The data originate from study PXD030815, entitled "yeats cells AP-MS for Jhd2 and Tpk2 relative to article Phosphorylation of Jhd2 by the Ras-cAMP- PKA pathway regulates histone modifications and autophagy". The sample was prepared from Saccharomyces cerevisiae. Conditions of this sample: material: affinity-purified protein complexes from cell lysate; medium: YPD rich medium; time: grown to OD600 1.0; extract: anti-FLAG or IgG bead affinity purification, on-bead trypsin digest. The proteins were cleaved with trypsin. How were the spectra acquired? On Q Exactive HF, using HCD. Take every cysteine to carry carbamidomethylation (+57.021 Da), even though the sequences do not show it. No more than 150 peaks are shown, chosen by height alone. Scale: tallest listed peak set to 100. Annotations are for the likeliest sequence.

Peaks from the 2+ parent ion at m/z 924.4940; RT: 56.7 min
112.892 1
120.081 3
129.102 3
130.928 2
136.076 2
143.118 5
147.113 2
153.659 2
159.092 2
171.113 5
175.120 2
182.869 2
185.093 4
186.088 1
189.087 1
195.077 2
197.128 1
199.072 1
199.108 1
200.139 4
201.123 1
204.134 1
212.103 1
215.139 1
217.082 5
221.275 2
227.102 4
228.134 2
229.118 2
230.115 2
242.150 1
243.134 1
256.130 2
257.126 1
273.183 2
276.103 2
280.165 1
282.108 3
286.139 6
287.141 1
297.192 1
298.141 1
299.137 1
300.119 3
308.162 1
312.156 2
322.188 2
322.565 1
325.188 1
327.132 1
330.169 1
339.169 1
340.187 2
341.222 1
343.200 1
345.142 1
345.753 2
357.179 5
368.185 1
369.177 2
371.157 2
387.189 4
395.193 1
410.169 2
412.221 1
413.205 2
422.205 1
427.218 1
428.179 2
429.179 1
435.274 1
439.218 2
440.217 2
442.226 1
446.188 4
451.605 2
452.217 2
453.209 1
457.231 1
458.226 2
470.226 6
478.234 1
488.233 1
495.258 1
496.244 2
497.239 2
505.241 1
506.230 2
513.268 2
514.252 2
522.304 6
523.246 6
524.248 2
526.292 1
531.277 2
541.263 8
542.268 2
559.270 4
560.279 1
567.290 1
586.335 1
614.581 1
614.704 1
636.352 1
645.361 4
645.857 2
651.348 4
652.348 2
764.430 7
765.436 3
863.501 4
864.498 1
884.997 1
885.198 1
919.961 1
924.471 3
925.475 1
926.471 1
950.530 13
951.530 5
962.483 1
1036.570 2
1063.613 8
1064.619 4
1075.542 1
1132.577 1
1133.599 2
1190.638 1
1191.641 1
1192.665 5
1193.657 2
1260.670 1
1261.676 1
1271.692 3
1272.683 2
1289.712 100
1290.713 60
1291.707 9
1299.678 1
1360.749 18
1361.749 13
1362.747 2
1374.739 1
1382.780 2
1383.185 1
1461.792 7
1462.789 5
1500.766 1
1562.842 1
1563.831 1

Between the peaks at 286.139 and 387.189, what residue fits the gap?
gap=101.050; residue=threonine (T); residue mass=101.048

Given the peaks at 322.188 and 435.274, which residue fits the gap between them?
Observed difference: 113.086. Matching residue: leucine or isoleucine (L/I). Residue mass: 113.084.

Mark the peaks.
175.120 = y1, 322.188 = y2, 435.274 = y3, 522.304 = y4, 651.348 = y5, 764.430 = y6, 863.501 = y7, 950.530 = y8, 1063.613 = y9, 1192.665 = y10, 1289.712 = y11, 645.361 = y11++, 1360.749 = y12, 1461.792 = y13, 1562.842 = y14, 171.113 = b2, 286.139 = b3, 387.189 = b4, 488.233 = b5, 559.270 = b6, 1271.692 = y11-H2O, 636.352 = y11-H2O++, 369.177 = b4-H2O, 470.226 = b5-H2O, 541.263 = b6-H2O, 143.118 = a2, 531.277 = a6, 189.087 = internal DT-CO, 199.072 = internal DT-H2O, 199.108 = internal PE-CO, 201.123 = internal LS, 215.139 = internal EL-CO, 217.082 = internal DT, 227.102 = internal PE, 229.118 = internal LD, 243.134 = internal EL, 298.141 = internal APE, 312.156 = internal LDT-H2O, 330.169 = internal LDT, 340.187 = internal PEL, 427.218 = internal PELS, 120.081 = imm(F), 287.141 = b3 13C, 542.268 = b6-H2O 13C, 645.857 = y11++ 13C, 652.348 = y5 13C, 765.436 = y6 13C, 864.498 = y7 13C, 951.530 = y8 13C, 1064.619 = y9 13C, 1290.713 = y11 13C, 1291.707 = y11 13C2, 1361.749 = y12 13C, 1362.747 = y12 13C2, 1462.789 = y13 13C

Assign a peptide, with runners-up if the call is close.
GLDTTAPELSVIESIFR
Assignment confidence: 99%
Alternatives: none in contention

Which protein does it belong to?
Eukaryotic translation initiation factor 6 (TIF6, Q12522), residues 207 to 223.

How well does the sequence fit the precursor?
The calculated value is m/z 924.4911, and the resulting error is +3.1 ppm.

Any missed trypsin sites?
No missed sites.